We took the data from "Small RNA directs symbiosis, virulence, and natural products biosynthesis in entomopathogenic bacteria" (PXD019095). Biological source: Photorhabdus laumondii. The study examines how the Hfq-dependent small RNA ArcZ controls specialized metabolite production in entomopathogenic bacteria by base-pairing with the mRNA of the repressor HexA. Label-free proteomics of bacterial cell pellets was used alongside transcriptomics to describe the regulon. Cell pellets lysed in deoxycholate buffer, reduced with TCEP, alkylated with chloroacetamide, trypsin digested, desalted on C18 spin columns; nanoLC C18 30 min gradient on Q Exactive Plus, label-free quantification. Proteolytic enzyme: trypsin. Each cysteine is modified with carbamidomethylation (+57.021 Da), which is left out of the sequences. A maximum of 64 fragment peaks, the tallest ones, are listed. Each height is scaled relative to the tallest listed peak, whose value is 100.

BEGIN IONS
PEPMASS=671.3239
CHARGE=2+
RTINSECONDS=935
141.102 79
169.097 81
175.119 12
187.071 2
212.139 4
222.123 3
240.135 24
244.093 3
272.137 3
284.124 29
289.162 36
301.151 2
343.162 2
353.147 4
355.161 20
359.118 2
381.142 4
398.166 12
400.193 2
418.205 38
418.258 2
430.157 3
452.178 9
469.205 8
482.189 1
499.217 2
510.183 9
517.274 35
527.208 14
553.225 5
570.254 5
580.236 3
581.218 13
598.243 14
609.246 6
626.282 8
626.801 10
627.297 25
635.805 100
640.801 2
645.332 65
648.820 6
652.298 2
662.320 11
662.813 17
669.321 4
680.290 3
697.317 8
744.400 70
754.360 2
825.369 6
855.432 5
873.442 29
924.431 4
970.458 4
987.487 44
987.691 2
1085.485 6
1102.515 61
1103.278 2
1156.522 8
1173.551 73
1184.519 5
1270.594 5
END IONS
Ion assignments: a2 at 141.102, b2 at 169.097, y1 at 175.119, int AD at 187.071, a3 at 212.139, b3-H2O at 222.123, b3 at 240.135, int NE at 244.093, y2-NH3 at 272.137, int PAD at 284.124, y2 at 289.162, int NEV at 343.162, b4 at 355.161, int DNE at 359.118, int PADN at 398.166, y3-H2O at 400.193, y3 at 418.205, int ADNE at 430.157, b5-NH3 at 452.178, b5 at 469.205, y4 at 517.274, int PADNE at 527.208, a6 at 570.254, b6-H2O at 580.236, b6-NH3 at 581.218, b6 at 598.243, int PADNEV at 626.282, y11-H2O++ at 626.801, y11++ at 635.805, y5 at 645.332, precursor-H2O++ at 662.320, precursor-NH3++ at 662.813, a7 at 669.321, b7-NH3 at 680.290, b7 at 697.317, y6 at 744.400, b8 at 825.369, y7-H2O at 855.432, y7 at 873.442, y8-NH3 at 970.458, y8 at 987.487, y9-NH3 at 1085.485, y9 at 1102.515, y10-NH3 at 1156.522, y10 at 1173.551, y11 at 1270.594
Candidate sequences:
  APADNEVQVENR	firm, 99%
Molecular formula: C54H88N18O22
Monoisotopic mass: 1340.6321 Da
Precursor error: +0.9 ppm
From protein: NADPH:quinone reductase (GPY51_22880, A0A6L9JQG5)
Order not fixed by the main ion series: none